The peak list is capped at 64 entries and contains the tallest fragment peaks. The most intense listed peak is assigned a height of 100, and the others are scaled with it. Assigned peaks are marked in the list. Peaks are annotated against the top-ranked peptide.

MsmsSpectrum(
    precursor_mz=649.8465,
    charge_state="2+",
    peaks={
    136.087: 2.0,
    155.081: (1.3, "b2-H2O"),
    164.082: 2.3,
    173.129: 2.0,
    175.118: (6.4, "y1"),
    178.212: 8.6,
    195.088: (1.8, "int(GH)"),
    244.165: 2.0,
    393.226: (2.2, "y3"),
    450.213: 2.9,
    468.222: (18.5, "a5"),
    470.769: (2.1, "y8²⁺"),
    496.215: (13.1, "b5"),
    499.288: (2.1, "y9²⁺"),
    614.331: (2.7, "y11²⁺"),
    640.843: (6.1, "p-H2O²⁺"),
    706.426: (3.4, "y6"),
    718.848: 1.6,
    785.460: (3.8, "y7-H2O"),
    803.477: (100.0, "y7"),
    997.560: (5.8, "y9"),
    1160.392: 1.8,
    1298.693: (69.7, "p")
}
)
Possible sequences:
1. ATEGHPSLLFAR	very strong, 99%
Monoisotopic mass: 1297.6779 Da; Mass error: +0.4 ppm; Cleavages seen: 7 of 11; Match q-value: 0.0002; Neutral mass: 1297.678 Da; Residues whose order the peaks leave open: T2-E3, S7-L9, F10-A11

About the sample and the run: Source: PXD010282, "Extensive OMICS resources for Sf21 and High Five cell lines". Organisms in this study: Spodoptera frugiperda and Trichoplusia ni. Recorded for this sample: strain: High Five; material: cells; extract: tryptic peptides, high pH reversed-phase prefractionated; method: MaxQuant Andromeda peak list, HCD FTMS. Proteolytic enzyme: trypsin. Processing: isotope clusters collapsed and converted to charge 1; other peaks left as measured.